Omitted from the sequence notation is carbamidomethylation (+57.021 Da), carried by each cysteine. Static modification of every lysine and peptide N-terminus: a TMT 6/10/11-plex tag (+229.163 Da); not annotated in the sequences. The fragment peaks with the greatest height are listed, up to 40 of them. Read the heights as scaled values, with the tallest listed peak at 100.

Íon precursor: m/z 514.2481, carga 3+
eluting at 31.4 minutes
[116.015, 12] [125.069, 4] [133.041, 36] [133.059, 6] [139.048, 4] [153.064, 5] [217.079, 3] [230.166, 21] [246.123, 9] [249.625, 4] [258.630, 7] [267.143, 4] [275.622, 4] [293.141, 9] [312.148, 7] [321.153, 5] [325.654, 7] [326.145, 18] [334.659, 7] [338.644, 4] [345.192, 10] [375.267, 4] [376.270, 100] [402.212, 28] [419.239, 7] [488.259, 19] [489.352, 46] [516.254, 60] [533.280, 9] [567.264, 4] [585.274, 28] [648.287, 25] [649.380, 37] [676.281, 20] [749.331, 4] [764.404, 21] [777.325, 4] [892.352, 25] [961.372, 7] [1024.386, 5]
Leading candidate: DGNCTDCIK, 99%
PTMs: only the fixed ones
Formula: C56[13C]8H107N15[15N]2O22S2
Monoisotopic mass: 1539.7427 Da
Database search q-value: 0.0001
Protein: Mitochondrial import receptor subunit TOM34 (Tomm34, Q9CYG7)
Observed mass: 1539.722 Da
Order not shown by the fragments: none
Ion assignments: 133.041 = immonium C(cam), 217.079 = int. TD, 230.166 = tag ion, 345.192 = b1, 376.270 = y1, 402.212 = b2, 488.259 = a3, 489.352 = y2, 516.254 = b3, 648.287 = a4, 649.380 = y3, 676.281 = b4, 749.331 = a5, 764.404 = y4, 777.325 = b5, 892.352 = b6

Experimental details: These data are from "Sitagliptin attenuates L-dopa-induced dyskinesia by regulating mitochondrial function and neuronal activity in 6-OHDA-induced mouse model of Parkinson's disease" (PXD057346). The biological material was derived from Mus musculus. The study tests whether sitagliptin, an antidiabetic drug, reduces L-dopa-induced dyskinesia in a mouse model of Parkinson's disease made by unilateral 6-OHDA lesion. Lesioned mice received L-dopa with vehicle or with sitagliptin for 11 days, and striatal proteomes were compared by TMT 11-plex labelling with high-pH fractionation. Recorded for this sample: run type: fraction series; material: striatum; mixed conditions: vehicle + L-dopa and sitagliptin + L-dopa; fraction: fraction 01. The proteins had been digested by trypsin. MS instrument: Orbitrap Exploris 240 | fragmentation: HCD.